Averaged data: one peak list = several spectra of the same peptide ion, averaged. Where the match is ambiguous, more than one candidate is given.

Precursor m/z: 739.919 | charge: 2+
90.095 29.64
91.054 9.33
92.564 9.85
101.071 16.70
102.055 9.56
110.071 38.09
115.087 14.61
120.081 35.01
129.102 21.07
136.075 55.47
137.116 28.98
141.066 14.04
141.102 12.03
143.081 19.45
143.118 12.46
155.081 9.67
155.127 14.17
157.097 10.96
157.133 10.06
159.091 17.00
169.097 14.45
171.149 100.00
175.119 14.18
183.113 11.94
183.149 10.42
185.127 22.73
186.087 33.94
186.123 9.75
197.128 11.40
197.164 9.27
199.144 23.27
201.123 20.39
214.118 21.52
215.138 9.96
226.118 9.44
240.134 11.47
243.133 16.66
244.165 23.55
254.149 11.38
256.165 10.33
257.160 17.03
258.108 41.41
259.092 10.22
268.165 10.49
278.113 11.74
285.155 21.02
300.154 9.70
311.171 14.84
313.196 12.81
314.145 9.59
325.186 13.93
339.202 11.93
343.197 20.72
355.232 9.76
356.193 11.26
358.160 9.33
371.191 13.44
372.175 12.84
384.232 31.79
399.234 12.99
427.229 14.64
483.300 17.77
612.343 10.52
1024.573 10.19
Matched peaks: y1 (155.127), y5 (483.300), y6 (612.343), y10 (1024.573), b2 (199.144), b3 (256.165), y1-H2O (137.116), a2 (171.149), internal-GGA (186.087), internal-VGG (214.118), internal-VGGA (285.155), internal-EVA (300.154), internal-AGLI (355.232), internal-EEV (358.160), internal-EVAA (371.191), internal-IEE (372.175), imm(E) (102.055)
Assignment: VVGGAAGLIEEVAASK[Label:13C(6)15N(2)]
Confidence: 99%
PTMs: a heavy SILAC label on K16
Theoretical neutral mass: 1477.8232 Da
Intensity explained: 31%
Order not shown by the fragments: G4-A6, G7-E10, V12-S15

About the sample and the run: This sample is of Escherichia coli origin. Fragmentation by HCD.